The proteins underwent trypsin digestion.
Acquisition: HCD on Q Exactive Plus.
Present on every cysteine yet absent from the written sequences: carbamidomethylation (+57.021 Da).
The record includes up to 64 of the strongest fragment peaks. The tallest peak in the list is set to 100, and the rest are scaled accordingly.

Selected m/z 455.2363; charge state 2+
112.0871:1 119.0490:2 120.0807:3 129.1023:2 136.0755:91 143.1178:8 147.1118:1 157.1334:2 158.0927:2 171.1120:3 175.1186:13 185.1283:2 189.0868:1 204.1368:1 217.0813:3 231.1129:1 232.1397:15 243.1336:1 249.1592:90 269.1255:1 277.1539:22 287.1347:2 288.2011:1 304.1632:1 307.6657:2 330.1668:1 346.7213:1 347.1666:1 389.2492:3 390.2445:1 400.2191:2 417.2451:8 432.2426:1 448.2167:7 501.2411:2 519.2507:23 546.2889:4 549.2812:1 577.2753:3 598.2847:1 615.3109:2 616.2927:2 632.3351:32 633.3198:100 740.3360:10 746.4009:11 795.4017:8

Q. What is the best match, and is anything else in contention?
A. YISELER [firm]

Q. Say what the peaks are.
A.
Imm-R-NH3: 112.0871
Imm-Y: 136.0755
y1-NH3: 158.0927
y1: 175.1186
int SE-CO: 189.0868
int SE: 217.0813
int EL: 243.1336
a2: 249.1592
b2: 277.1539
y2-NH3: 287.1347
y2: 304.1632
int ISE: 330.1668
y3-NH3: 400.2191
y3: 417.2451
y4: 546.2889
y5-H2O: 615.3109
y5-NH3: 616.2927
y5: 633.3198
y6: 746.4009

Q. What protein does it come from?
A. BZIP domain-containing protein (AXG93_942s1220, A0A176WBM1), residues 657 to 663 (not unique: other genes encoding it, 4).

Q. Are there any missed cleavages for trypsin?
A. None present.

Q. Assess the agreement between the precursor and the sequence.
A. Using the theoretical m/z of 455.2374, one obtains an error of -2.5 ppm.

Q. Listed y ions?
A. y1, y2, y3, y4, y5 and y6.